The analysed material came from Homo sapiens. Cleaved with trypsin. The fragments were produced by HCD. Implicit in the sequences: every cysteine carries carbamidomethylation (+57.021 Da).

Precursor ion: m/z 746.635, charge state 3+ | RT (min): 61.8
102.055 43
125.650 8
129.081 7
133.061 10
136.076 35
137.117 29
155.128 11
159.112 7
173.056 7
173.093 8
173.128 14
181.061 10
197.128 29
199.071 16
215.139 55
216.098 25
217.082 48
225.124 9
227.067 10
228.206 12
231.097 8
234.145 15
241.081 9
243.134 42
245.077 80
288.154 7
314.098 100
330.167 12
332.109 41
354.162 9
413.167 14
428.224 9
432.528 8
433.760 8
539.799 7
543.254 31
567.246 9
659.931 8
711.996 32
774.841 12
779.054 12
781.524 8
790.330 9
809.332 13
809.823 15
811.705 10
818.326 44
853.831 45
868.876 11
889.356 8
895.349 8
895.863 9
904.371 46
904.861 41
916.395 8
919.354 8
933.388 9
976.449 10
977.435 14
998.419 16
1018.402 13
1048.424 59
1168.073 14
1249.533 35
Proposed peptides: {"DESVTAGTSNEEECWN(deam)GHSK": 0.99}
Elemental formula: C89H132N26O40S; Calculated mass: 2236.8815 Da; Intensity explained: 45%; Source protein: Glypican-6 (GPC6, Q9Y625); Taxon: Homo sapiens; Precursor neutral mass: 2236.883 Da
Annotation:
102.055: Imm-E
173.056: int(N(deam)G)
173.093: int(TA)
217.082: a2
227.067: b2-H2O
234.145: y2
245.077: b2
288.154: int(SVT)
314.098: b3-H2O
332.109: b3
413.167: b4-H2O
428.224: y4
543.254: y5
809.823: y14-NH3²⁺
818.326: y14²⁺
853.831: y15²⁺
889.356: y7
895.349: y16-H2O²⁺
895.863: y16-NH3²⁺
904.371: y16²⁺
1018.402: y8